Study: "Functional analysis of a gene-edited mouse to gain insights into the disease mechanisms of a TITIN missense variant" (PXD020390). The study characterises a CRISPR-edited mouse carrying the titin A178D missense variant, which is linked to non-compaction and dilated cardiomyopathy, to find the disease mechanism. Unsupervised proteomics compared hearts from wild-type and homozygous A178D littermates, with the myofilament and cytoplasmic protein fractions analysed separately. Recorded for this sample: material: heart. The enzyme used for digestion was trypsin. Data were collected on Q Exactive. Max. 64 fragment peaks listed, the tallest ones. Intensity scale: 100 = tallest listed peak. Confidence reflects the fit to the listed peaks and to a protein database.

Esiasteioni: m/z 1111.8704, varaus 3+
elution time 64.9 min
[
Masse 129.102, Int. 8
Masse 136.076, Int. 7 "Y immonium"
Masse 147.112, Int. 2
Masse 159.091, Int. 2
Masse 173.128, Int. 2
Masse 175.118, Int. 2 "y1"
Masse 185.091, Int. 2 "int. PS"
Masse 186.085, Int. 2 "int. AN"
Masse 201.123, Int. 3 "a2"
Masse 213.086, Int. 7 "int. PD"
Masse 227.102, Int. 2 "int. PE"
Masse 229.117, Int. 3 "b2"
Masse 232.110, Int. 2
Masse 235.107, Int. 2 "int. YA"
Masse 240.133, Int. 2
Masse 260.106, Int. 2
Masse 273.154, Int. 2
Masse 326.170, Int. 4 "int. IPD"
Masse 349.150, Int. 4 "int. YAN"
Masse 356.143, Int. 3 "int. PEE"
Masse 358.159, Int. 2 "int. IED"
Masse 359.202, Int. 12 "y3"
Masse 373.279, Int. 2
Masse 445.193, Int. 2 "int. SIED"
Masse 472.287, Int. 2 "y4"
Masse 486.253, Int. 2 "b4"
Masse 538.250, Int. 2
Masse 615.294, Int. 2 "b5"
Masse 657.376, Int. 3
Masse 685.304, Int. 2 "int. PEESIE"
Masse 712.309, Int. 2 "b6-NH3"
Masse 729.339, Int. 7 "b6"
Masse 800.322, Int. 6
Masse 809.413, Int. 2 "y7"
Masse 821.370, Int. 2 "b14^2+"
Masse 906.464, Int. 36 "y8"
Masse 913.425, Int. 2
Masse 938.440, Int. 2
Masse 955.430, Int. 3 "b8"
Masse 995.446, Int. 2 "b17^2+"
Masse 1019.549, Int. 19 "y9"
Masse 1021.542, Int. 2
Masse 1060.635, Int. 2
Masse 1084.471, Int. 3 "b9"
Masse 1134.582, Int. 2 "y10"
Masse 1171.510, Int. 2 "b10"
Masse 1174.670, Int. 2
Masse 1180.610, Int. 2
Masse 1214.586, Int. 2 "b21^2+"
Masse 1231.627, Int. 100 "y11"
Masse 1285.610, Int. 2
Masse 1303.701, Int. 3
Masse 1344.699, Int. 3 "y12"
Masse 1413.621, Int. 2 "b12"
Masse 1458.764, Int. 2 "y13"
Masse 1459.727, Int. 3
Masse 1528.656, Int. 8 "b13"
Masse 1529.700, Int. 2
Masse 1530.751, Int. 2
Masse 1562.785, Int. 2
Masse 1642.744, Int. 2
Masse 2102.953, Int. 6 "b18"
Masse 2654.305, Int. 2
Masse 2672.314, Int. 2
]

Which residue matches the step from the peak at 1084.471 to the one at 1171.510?
The gap is 87.039, which matches serine (S), residue mass 87.032.

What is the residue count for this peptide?
29 amino acid residues.

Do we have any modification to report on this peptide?
Nope.

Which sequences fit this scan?
VEKEENPEESIEDIYANIPDLPSSYIPSR
Estimated probability: 0.99
Further peaks fit a co-eluting peptide: AGISGKPEPTIEWYKDDKELQTNALVC[Carbamidomethyl]VENSTDLASILIK, 4+, precursor 1112.32. Ions: 147.112 (y1); 373.279 (y3); 1174.670 (y11); 1180.610 (b12); 1303.701 (y12); 2672.314 (b24)